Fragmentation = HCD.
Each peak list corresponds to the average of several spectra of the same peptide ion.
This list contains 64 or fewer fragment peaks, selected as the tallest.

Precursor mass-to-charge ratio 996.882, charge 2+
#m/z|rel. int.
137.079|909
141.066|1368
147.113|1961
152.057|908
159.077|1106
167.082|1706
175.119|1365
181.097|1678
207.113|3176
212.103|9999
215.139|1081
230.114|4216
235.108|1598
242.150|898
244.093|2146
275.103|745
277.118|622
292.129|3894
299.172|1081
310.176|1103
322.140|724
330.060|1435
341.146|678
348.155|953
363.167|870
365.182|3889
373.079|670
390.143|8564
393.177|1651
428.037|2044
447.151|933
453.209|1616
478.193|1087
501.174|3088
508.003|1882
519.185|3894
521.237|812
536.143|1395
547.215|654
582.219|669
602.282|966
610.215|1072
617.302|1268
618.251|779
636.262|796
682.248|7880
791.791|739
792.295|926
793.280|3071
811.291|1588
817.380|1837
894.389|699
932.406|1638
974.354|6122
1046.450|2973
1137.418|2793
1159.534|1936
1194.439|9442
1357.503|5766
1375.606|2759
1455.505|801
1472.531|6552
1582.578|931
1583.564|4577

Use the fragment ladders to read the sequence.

Neutral mass 1991.749 Da (precursor m/z 996.882, 2+).

y series read C-terminus first; origin at water plus a proton (19.018):
y1 147.113: +128.095 = K
y2 390.143: +243.030 = Y(+79.97)
y3 519.185: +129.042 = E
y4 682.248: +163.063 = Y
y5 811.291: +129.043 = E
y6 974.354: +163.063 = Y
y7 1137.418: +163.064 = Y
y8 1194.439: +57.021 = G
y9 1357.503: +163.064 = Y
y10 1472.531: +115.028 = D
From the last y ion up to MH+: 520.23 = a gap, not read here

b ions, from the N-terminus, starting at a proton (1.007):
b2 159.077: +158.070 = perhaps A + S, or G + T (order unknown)
b3 230.114: +71.037 = A
b4 393.177: +163.063 = Y
b5 521.237: +128.060 = Q
b6 636.262: +115.025 = D

These steps get as far as <158.070>AYQDYGYYEYEY(ph)K, leaving the gaps open.

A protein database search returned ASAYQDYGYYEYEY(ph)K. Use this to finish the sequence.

158.070: AS, 158.069 by calculation
The peptide's calculated mass is 1991.750 Da.

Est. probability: 99%
Interpreted peaks: 141.066 b2-H2O, 147.113 y1, 159.077 b2, 207.113 int. AY-CO, 212.103 b3-H2O, 230.114 b3, 235.108 int. AY, 244.093 int. QD, 292.129 int. YQ, 322.140 int. SAY, 363.167 int. AYQ, 365.182 a4, 373.079 int. EY(ph), 390.143 y2, 393.177 b4, 478.193 int. AYQD, 501.174 y3-H2O, 519.185 y3, 521.237 b5, 536.143 int. YEY(ph), 547.215 int. YGYY, 618.251 b6-H2O, 636.262 b6, 682.248 y4, 791.791 y11-H2O 2+, 792.295 y11-H2O 2+ iso1, 793.280 y5-H2O, 811.291 y5, 974.354 y6, 1137.418 y7, 1194.439 y8, 1357.503 y9, 1455.505 y10-NH3, 1472.531 y10, 1582.578 y11-H2O, 1583.564 y11-NH3